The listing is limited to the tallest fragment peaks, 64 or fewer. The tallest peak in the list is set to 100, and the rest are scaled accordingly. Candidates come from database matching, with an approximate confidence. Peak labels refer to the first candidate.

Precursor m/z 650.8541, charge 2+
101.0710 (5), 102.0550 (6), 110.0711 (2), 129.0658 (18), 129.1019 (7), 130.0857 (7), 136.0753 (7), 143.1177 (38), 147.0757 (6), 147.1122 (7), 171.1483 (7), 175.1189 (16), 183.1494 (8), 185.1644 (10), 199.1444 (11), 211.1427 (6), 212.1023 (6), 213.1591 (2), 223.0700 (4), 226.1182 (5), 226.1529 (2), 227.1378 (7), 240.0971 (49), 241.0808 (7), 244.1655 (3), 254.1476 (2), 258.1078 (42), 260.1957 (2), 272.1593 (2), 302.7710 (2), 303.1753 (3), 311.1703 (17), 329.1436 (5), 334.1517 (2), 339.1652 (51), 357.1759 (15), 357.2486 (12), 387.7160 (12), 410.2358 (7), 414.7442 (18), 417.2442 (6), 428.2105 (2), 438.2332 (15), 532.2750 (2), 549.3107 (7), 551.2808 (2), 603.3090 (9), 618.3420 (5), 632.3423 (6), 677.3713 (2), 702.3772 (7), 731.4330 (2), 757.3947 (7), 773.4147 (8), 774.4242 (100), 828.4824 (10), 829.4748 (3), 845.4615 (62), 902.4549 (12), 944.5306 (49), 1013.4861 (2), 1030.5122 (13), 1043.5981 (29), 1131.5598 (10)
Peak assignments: {"y1+": 175.1189, "y2+": 303.1753, "y4+": 549.3107, "y5+": 677.3713, "y6+": 774.4242, "y6++": 387.7160, "y7+": 845.4615, "y8+": 944.5306, "y9+": 1043.5981, "b2+": 258.1078, "b3+": 357.1759, "y6-NH3+": 757.3947, "b2-H2O+": 240.0971, "b2-NH3+": 241.0808, "b3-H2O+": 339.1652, "b4-H2O+": 438.2332, "a1+": 102.0550, "int VV-CO": 171.1483, "int VV": 199.1444, "int PQ": 226.1182, "imm Q": 101.0710}
Proposed sequence: EQVVAPQFVQR 0.99
Calculated mass: 1299.6935 Da
Precursor mass error: +0.1 ppm
Bond coverage: 8 of 10
Precursor neutral mass: 1299.694 Da

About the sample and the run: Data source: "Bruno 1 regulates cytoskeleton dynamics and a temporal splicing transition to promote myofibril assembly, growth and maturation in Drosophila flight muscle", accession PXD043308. The sample material stems from Drosophila melanogaster. The sample: material: flight muscle. Digestion: trypsin. Run on Q Exactive HF, fragmented with HCD.